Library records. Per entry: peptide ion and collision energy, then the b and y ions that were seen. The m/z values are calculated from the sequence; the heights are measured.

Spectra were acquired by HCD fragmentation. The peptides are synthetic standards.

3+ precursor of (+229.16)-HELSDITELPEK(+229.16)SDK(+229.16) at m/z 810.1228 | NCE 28
367.229 8 b1
376.276 18 y1
406.211 4 b5++
462.753 1 b6++
468.300 8 y4++
496.272 9 b2
513.277 2 b7++
577.798 5 b8++
578.335 3 y3
581.348 23 y6++
609.356 5 b3
637.890 10 y7++
696.388 2 b4
702.411 2 y8++
752.935 4 y9++
809.477 100 y10++
811.415 13 b5
866.990 2 y11++
910.506 7 y12++
924.499 3 b6
926.017 2 b12++
935.593 1 y4
967.048 6 y13++
1027.046 9 b14++
1031.570 5 y14++
1154.589 4 b8
1161.688 10 y6
1267.673 5 b9
1274.772 1 y7

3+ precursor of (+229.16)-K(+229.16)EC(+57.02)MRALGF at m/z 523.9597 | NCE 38
166.086 100 y1
223.108 73 y2
294.218 24 b1++
336.192 6 y3
358.739 37 b2++
438.754 61 b3++
504.275 41 b4++
563.330 8 y5
582.325 14 b5++
617.844 4 b6++
674.386 8 b7++
694.370 31 y6
702.896 6 b8++
854.401 18 y7
983.444 22 y8

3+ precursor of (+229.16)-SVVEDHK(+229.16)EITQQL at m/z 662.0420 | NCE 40
132.102 15 y1
260.160 7 y2
317.202 26 b1
416.271 49 b2
448.737 51 b6++
515.339 35 b3
627.366 28 b7++
644.382 32 b4
691.888 46 b8++
748.430 10 b9++
759.409 100 b5
798.953 4 b10++
862.983 3 b11++
896.468 6 b6

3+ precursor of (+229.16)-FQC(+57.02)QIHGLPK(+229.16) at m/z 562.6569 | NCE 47
237.168 1 y2++
376.276 30 y1
377.239 33 b1
473.328 100 y2
505.297 57 b2
586.413 4 y3
591.337 3 y8++
643.434 14 y4
665.328 23 b3
780.493 3 y5
793.386 33 b4
906.471 8 b5

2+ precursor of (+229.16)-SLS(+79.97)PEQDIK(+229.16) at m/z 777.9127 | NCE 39
317.202 95 b1
376.276 79 y1
430.286 39 b2
489.360 100 y2
604.387 22 y3
732.445 19 y4
861.488 8 y5
958.541 35 y6

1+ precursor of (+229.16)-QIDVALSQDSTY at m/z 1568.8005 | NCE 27
358.229 10 b1
471.313 20 b2
586.340 59 b3
685.408 51 b4
756.445 74 b5
869.529 100 b6
884.400 4 y8
956.561 42 b7
983.468 3 y9
1084.620 27 b8
1199.647 100 b9
1286.679 32 b10
1387.727 39 b11

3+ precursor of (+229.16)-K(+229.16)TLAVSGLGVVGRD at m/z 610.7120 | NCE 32
134.045 1 y1
290.146 1 y2
294.218 12 b1++
344.742 26 b2++
347.167 8 y3
401.284 60 b3++
436.802 100 b4++
446.236 12 y4
486.336 67 b5++
529.852 35 b6++
545.304 6 y5
558.363 48 b7++
587.428 4 b1
602.326 41 y6
614.905 32 b8++
643.416 69 b9++
688.476 1 b2
692.950 26 b10++
715.410 7 y7
742.484 7 b11++
770.995 4 b12++
772.431 19 y8
859.463 37 y9
872.597 5 b4
958.532 15 y10
971.665 2 b5
1029.569 17 y11
1115.719 2 b7
1142.653 4 y12

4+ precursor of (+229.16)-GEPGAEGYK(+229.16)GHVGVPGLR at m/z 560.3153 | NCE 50
175.119 44 y1
221.642 3 y4++
271.176 8 y5++
287.192 23 b1
288.203 5 y2
345.224 9 y3
416.234 100 b2
442.277 47 y4
513.287 12 b3
541.346 4 y5
570.308 64 b4
598.367 34 y6
641.346 28 b5
674.369 13 b9++
697.436 17 y7
702.880 10 b10++
770.388 11 b6
771.409 5 b11++
827.410 12 b7
834.494 2 y8
891.516 4 y9
990.473 4 b8

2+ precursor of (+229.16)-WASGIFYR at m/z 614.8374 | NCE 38
175.119 100 y1
338.182 12 y2
416.250 36 b1
485.251 7 y3
487.287 20 b2
574.319 11 b3
598.335 2 y4
631.340 71 b4
655.356 7 y5
742.388 15 y6
744.424 60 b5
813.425 32 y7
891.493 26 b6

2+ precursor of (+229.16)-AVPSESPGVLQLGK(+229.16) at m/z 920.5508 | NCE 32
301.207 57 b1
376.276 9 y1
400.276 100 b2
433.297 22 y2
497.328 2 b3
520.837 4 y8++
546.381 16 y3
584.361 4 b4
674.440 14 y4
713.403 15 b5
720.917 6 y12++
770.451 3 y13++
787.524 17 y5
800.435 15 b6
886.592 3 y6
943.614 3 y7
954.509 3 b8
1040.667 26 y8
1053.578 7 b9
1127.699 12 y9
1166.662 5 b10
1256.741 3 y10
1294.720 5 b11
1343.773 4 y11
1407.804 3 b12
1440.826 47 y12
1464.826 1 b13
1539.894 4 y13